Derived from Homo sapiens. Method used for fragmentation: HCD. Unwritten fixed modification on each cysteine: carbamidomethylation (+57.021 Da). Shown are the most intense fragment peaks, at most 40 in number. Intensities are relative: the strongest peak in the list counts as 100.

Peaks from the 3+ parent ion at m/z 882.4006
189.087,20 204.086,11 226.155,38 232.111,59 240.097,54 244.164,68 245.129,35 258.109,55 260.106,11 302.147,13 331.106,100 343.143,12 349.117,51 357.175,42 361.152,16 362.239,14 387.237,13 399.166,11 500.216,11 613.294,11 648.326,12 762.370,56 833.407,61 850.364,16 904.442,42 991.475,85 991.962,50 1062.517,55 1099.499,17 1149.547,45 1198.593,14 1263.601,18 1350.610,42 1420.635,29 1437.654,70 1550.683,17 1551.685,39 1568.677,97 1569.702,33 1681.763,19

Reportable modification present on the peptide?
No, none.

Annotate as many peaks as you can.
* 331.11 = b3-H2O
* 1568.68 = y16
* 991.48 = y10
* 1437.65 = y15
* 833.41 = y8
* 232.11 = CV-CO internal
* 762.37 = y7
* 1062.52 = y11
* 349.12 = b3
* 991.96 = y20++
* 1149.55 = y12
* 904.44 = y9
* 1350.61 = y14
* 1551.69 = y16-NH3
* 245.13 = PF internal
* 1420.64 = y15-NH3
* 189.09 = b2
* 1681.76 = y17
* 1263.60 = y13
* 1099.50 = y22++
* 1550.68 = y16-H2O
* 361.15 = TCV internal
* 362.24 = y3
* 302.15 = GPF internal
* 343.14 = TCV-H2O internal
* 648.33 = y6
* 260.11 = CV internal

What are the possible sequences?
STCVTNGPFIMSSNSASAANGNDSKK
Probability: 99%

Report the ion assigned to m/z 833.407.
Ion y8 is the peak at m/z 833.407: the last 8 residues (ANGNDSKK), charge 1+.